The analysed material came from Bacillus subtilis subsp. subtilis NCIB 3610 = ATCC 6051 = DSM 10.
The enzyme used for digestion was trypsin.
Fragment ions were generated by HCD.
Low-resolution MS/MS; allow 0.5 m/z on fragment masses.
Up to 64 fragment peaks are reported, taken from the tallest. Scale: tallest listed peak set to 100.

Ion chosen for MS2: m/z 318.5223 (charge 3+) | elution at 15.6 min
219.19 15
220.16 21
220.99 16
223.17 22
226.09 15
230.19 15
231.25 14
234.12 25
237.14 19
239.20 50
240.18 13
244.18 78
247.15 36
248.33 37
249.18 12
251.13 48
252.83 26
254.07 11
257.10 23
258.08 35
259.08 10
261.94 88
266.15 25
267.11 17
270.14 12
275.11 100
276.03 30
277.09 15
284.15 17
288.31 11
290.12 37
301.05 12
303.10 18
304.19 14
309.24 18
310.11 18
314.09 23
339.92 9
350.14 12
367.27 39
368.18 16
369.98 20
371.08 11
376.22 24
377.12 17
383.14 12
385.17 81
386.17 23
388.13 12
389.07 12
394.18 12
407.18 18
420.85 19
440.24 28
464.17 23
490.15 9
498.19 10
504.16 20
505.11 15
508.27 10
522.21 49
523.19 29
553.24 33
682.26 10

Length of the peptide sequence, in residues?
8 residues in total.

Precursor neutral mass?
952.545 Da, the result of (m/z minus 1.00728) times 3.

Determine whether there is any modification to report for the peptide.
The answer is no.

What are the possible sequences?
LASELHKR [0.99]

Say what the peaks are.
| m/z | ion |
|---|---|
| 244.18 | a3 |
| 258.08 | b5++ |
| 303.10 | y2 |
| 385.17 | y6++ |
| 420.85 | y7++ |
| 440.24 | y3 |
| 553.24 | y4 |
| 682.26 | y5 |

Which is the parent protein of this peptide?
UvrABC system protein A (uvrA, O34863), residues 838 to 845.

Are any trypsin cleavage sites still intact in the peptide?
Missed cleavages: 1; C-terminal to K7.

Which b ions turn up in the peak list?
b5.

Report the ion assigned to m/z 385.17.
The peak at m/z 385.17 is the ion y6++, which here means the last 6 residues (SELHKR), charge 2+.